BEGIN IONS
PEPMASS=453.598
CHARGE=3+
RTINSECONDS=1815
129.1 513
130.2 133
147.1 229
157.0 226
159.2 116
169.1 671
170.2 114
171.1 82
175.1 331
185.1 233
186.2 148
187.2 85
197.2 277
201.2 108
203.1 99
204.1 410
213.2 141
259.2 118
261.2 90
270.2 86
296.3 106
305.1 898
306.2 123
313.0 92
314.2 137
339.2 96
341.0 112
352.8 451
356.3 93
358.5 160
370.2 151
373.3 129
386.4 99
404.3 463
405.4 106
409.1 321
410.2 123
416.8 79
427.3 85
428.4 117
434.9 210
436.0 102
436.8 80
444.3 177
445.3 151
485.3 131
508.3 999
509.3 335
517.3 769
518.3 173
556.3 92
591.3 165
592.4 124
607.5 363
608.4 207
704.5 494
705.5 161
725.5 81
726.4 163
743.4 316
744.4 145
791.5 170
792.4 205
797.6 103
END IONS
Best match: KIWGSNGVLVTGK
Assignment confidence: very high, 99%
Mods: none
Molecular formula: C62H103N17O17
Calculated monoisotopic mass: 1357.7718 Da
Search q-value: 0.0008
Observed mass: 1357.772 Da
Peak labels: 305.1 is y3, 517.3 is y5, 129.1 is y1-H2O, 404.3 is y4, 204.1 is y2, 743.4 is b7, 147.1 is y1, 518.3 is y5 M+1, 744.4 is b7 M+1, 485.3 is b4, 259.2 is y5^2, 159.2 is immonium W, 405.4 is y4 M+1

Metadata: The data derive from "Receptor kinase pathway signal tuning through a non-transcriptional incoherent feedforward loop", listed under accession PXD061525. Organism of origin: Arabidopsis thaliana. Experimental condition: treatment: CLE45 peptide; material: seedlings; dose: 20 nM; time: 2 h treatment; extract: anti-GFP immunoprecipitate, MAKR5 gel band 60-100 kDa. Digest: trypsin. For these measurements the instrument was Orbitrap Fusion. Fragment masses are of low resolution, good to about 0.5 m/z.